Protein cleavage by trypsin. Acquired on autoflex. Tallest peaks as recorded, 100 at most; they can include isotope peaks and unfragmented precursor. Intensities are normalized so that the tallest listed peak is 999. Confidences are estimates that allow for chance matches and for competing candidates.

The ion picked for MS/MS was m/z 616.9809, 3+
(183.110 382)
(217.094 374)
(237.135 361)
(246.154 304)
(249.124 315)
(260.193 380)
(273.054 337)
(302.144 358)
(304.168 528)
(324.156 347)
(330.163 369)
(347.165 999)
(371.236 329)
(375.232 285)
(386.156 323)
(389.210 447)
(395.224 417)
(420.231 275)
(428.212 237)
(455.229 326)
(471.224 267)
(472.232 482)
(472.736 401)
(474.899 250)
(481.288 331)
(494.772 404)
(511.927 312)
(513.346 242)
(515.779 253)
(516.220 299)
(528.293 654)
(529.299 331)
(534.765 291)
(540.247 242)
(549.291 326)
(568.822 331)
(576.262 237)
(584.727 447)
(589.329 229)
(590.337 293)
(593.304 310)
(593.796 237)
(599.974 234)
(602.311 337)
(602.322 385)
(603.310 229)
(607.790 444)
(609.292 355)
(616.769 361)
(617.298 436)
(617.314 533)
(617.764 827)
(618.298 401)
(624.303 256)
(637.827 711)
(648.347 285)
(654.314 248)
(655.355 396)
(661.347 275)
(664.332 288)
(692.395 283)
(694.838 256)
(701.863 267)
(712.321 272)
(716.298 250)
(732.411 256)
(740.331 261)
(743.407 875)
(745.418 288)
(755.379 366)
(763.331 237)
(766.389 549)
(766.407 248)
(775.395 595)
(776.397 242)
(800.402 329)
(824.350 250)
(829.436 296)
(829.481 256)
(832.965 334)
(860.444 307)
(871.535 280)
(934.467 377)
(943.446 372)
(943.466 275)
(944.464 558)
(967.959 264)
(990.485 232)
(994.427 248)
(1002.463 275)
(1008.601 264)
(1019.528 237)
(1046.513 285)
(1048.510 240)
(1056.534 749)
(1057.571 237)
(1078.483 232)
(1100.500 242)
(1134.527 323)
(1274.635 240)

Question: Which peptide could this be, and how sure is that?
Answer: GELFQAFIDTAQHMLK
Certainty: confident, 99%
Not ruled out: none in contention

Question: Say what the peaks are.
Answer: y2 (260.193), y8^2 (472.232), y8^2+i (472.736), y4 (528.293), y4+i (529.299), y10-H2O^2 (593.304), y10-NH3^2 (593.796), y10^2 (602.311), y11^2 (637.827), y12^2 (701.863), y13-H2O^2 (766.389), y13^2 (775.395), y8 (943.466), y9 (1056.534), y11 (1274.635)

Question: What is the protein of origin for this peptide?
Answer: Gamma-tubulin complex component 4 (TUBGCP4, Q9UGJ1), residues 366 to 381.

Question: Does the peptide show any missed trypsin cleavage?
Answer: No site was missed.

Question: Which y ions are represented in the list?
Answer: y2, y4, y8, y9, y10, y11, y12 and y13.